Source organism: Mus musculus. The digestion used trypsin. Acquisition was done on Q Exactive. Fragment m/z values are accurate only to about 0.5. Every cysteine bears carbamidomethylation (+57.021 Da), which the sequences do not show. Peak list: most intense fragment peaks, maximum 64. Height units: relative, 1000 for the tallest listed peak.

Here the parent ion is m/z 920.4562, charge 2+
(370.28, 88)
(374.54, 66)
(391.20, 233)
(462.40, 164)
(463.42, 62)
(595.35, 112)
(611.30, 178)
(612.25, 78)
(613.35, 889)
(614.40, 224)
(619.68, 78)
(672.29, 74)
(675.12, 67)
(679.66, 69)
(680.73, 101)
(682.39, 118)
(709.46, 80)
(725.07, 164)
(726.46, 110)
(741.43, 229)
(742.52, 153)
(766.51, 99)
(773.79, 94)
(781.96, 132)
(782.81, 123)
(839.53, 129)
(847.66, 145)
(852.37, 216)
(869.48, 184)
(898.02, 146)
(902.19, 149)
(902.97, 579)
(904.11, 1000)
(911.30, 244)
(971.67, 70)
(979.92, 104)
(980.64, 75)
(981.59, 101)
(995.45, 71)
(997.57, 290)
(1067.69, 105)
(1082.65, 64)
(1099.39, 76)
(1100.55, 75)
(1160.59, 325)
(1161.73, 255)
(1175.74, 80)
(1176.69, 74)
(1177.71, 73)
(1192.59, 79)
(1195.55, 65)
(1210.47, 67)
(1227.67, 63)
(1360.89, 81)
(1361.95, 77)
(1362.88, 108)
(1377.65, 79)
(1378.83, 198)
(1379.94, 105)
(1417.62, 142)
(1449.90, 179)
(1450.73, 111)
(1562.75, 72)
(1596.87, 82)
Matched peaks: 613.35 y6; 741.43 y7 +K; 869.48 y8 +Q; 997.57 y9 +Q; 1160.59 y10 +Y; 1378.83 y11 +W(+31.99); 1562.75 y13 +LA; 781.96 y13++; 391.20 b3 +NYL; 462.40 b4 +A; 1099.39 b8; 1227.67 b9 +K; 1596.87 b13; 847.66 b14++ +P; 595.35 y6-H2O; 980.64 y9-NH3; 1210.47 b9-NH3; 911.30 precursor-H2O++; 463.42 b4 13C; 614.40 y6 13C; 1161.73 y10 13C; 1379.94 y11 13C
Plausible peptides:
1. NYLAW(+31.99)YQQKPGQSPK | 90%
Modified residues: dioxidation on W5 | Calculated monoisotopic mass: 1838.8951 Da | Error: +1.5 ppm | Matched intensity: 43% | Bond coverage: 10 of 14 | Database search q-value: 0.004 | Precursor neutral mass: 1838.898 Da | Residues the ladder does not order: N1-Y2, P10-S13